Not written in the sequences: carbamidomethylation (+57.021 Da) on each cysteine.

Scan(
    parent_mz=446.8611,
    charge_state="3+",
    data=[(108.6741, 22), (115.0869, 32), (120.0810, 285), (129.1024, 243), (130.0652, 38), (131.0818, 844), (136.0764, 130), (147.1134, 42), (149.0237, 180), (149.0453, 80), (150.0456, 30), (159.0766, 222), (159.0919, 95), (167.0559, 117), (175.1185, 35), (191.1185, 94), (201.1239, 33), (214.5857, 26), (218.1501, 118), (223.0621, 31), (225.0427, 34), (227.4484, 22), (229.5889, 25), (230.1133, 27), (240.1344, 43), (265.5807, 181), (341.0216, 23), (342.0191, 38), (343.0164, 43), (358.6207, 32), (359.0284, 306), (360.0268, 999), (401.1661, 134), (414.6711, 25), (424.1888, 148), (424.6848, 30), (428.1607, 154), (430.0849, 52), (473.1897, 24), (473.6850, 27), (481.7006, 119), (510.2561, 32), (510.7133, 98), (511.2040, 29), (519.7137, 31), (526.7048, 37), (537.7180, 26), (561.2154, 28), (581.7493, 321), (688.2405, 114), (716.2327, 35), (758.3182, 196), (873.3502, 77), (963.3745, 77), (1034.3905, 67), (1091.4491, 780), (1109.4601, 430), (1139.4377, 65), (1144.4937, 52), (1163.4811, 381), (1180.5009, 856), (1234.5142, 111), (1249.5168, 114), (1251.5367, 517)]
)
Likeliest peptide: SAAFDWIYEKA plus a calcium ion in place of two protons (+37.947 Da), site not determined, 0.90
Precursor neutral mass: 1337.561 Da
Peak assignments: [(1180.50, "y_9"), (131.08, "a_2"), (1091.45, "y_8-18"), (1251.54, "y_10"), (1109.46, "y_8"), (1163.48, "y_9-17"), (581.75, "y_9-18^2"), (120.08, "immonium F"), (159.08, "b_2"), (136.08, "immonium Y"), (481.70, "y_7^2"), (218.15, "y_2"), (1249.52, "b_10"), (688.24, "a_6"), (1234.51, "y_10-17"), (159.09, "immonium W"), (716.23, "b_6"), (201.12, "y_2-17"), (510.26, "y_4"), (230.11, "b_3"), (473.19, "y_7-17^2")]

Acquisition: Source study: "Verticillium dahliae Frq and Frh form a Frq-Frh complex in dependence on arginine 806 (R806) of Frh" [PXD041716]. The biological material was derived from Verticillium dahliae JR2. Sample details: strain: JR2; material: mycelium; medium: simulated xylem medium; time: 2 days; extract: GFP pull-down eluate. The digesting enzyme was trypsin. The measurements were made on Q Exactive HF. Charge deconvolution was applied to those fragments whose charge was readable.